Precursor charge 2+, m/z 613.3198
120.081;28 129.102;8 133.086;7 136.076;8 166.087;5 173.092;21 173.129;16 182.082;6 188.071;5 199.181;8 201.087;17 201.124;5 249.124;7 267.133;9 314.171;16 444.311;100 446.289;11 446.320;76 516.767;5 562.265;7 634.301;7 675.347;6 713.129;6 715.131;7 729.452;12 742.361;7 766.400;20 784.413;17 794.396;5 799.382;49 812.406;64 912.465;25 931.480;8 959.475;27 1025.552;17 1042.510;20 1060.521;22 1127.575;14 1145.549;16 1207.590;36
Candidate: AELLGPYGMKF [confident, 99%]
Mods: none
Matched intensity: 26%
Bond coverage: 5 of 10
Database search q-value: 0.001
Protein: Nck-associated protein 1-like (NCKAP1L, P55160)
Species: Homo sapiens
Labelled peaks: imm F at 120.08 | imm Y at 136.08 | y1 at 166.09 | a2 at 173.09 | b2 at 201.09 | b3 at 314.17 | y6 at 742.36 | y7 at 799.38 | y8 at 912.47 | y9 at 1025.55
Likely interfering peptide: EEFRIHFTF (2+), giving y2 at 267.13 | b4 at 562.27 | b5 at 675.35 | b6 at 812.41 | b7 at 959.48 | b8 at 1060.52

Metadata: The specimen is from Homo sapiens. Sample details: material: primary tumor tissue (colon); clinical group: colorectal signet ring cell carcinoma; extract: HLA class I peptides (W6/32 immunoprecipitation). The peptides were not produced by a protease digestion step. The instrument used was Orbitrap Ascend.